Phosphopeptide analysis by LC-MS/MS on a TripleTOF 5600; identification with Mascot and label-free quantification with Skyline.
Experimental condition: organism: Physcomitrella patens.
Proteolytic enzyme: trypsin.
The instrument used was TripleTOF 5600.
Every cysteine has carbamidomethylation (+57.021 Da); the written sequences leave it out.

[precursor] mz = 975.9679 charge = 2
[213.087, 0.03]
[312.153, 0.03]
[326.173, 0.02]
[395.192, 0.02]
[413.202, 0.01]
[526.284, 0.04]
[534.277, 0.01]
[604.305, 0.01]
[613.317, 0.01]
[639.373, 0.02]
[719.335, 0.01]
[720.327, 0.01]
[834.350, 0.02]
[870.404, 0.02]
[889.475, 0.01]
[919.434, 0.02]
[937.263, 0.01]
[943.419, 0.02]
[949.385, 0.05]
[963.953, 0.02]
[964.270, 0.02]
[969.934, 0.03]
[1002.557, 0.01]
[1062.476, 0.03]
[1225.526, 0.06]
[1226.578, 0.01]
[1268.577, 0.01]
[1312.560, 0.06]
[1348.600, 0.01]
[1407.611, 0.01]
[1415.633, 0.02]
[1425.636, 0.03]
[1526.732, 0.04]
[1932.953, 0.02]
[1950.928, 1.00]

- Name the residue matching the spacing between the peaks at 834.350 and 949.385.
  The residue matching the gap of 115.035 is aspartate (D), residue mass 115.027.

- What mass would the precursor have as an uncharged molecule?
  (m/z − 1.00728) × 2 = 1949.921 Da.

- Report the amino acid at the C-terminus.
  Lysine (K).

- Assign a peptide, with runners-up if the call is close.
  #1 IPDVTLSYLDDDNQSQK	0.99

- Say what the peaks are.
  312.153: int. PDV
326.173: b3
413.202: int. PDVT
526.284: b5
604.305: y5
613.317: int. PDVTLS
639.373: b6
719.335: y6
834.350: y7
889.475: b8
919.434: y16++
949.385: y8
1002.557: b9
1062.476: y9
1225.526: y10
1312.560: y11
1407.611: y12-H2O
1425.636: y12
1950.928: p

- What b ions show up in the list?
  b3, b5, b6, b8 and b9.

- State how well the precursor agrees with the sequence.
  The calculated m/z equals 975.9682; accordingly, the error equals -0.3 ppm.

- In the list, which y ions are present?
  y5, y6, y7, y8, y9, y10, y11, y12 and y16.

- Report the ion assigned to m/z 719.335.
  m/z 719.335 is identified as y6, representing the last 6 residues (DNQSQK), charge 1+.